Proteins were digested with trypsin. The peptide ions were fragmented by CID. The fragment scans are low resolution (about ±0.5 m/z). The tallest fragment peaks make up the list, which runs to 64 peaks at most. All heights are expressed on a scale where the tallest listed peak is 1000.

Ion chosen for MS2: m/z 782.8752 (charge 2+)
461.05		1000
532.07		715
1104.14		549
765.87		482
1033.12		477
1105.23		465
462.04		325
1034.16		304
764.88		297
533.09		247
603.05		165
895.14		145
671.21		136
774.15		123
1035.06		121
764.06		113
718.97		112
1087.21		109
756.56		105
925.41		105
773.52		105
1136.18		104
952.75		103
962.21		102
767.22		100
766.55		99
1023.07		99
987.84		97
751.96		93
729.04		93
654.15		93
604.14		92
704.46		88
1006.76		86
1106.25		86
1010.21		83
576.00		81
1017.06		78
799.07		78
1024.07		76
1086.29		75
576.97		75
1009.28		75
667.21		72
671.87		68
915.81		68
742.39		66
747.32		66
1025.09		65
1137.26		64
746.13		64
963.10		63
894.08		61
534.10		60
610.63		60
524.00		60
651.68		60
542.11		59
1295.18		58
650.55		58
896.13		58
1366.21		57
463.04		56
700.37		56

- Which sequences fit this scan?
  - AQASALEQYAAPNCK (high)

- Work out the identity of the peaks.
  461.05 = y4, 462.04 = y4 13C, 524.00 = b6-H2O, 532.07 = y5, 533.09 = y5 13C, 542.11 = b6, 603.05 = y6, 654.15 = b7-NH3, 671.21 = b7, 747.32 = y14²⁺, 765.87 = y7, 773.52 = p-H2O²⁺, 799.07 = b8, 894.08 = y8, 962.21 = b9, 963.10 = b9 13C, 1023.07 = y9, 1024.07 = y9 13C, 1033.12 = b10, 1034.16 = b10 13C, 1086.29 = b11-H2O, 1087.21 = b11-NH3, 1104.14 = b11, 1105.23 = b11 13C, 1136.18 = y10, 1137.26 = y10 13C